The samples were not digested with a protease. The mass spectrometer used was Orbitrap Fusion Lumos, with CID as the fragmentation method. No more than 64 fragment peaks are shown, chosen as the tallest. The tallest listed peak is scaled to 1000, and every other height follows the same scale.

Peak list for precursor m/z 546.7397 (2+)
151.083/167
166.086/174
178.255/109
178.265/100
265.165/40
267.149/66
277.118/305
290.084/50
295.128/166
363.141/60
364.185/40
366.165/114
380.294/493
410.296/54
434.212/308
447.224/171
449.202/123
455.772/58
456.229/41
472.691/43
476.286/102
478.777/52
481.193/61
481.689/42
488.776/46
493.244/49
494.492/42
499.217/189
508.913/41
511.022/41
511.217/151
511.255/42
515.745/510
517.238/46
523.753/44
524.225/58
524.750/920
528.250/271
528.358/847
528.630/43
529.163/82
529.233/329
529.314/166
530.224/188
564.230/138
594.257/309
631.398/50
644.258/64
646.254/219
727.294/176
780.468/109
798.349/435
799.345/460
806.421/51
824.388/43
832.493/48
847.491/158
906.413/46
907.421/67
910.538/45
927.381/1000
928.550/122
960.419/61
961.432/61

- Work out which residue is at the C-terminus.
  Phenylalanine, i.e. F.

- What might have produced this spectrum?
  SYPVM[+15.9949]GFEF 0.99

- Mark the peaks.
  798.349 -> b7; 594.257 -> b5; 277.118 -> y2-H2O; 646.254 -> y5; 499.217 -> y4; 166.086 -> y1; 447.224 -> b4; 295.128 -> y2

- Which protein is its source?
  WD repeat and FYVE domain-containing protein 1 (WDFY1, Q8IWB7), residues 331 to 339.

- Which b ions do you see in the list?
  b4, b5 and b7.

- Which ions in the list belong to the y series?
  y1, y2, y4 and y5.

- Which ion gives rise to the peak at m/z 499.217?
  m/z 499.217 = y4; the last 4 residues (GFEF), charge 1+.